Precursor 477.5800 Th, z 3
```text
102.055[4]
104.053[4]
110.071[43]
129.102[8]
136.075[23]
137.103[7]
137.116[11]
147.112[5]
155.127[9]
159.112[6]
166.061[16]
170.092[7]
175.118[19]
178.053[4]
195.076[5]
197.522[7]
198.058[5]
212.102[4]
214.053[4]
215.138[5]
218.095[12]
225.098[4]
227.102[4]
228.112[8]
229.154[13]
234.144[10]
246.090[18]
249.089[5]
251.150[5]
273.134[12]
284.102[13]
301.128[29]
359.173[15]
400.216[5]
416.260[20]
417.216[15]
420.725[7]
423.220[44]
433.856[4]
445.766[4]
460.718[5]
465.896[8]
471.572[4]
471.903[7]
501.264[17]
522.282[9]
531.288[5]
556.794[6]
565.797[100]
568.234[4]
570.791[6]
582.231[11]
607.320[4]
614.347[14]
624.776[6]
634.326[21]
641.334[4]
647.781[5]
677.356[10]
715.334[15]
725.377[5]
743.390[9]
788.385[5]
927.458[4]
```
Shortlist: {"YHSVRQEDLQR": "good"}
Formula: C60H95N21O20
Precursor error: +8.3 ppm
Explained intensity: 49%
Bonds covered: 7 of 10
Protein's organism: Homo sapiens
Marked peaks: {"102.055": "imm(E)", "110.071": "imm(H)", "136.075": "imm(Y)", "175.118": "y1+", "225.098": "int HS", "273.134": "a2+", "301.128": "b2+", "416.260": "y3+", "423.220": "y10+++", "471.572": "precursor-H2O+++", "471.903": "precursor-NH3+++", "522.282": "y8++", "531.288": "y4+", "556.794": "y9-H2O++", "565.797": "y9++", "634.326": "y10++", "788.385": "y6+", "927.458": "y7-NH3+"}

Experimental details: Organism(s): Homo sapiens. Experimental condition: strain: HEK293; material: cells; extract: total proteome; method: SILAC labelling; fraction: 01. Enzyme used for proteolysis: trypsin. Precursors were fragmented using HCD.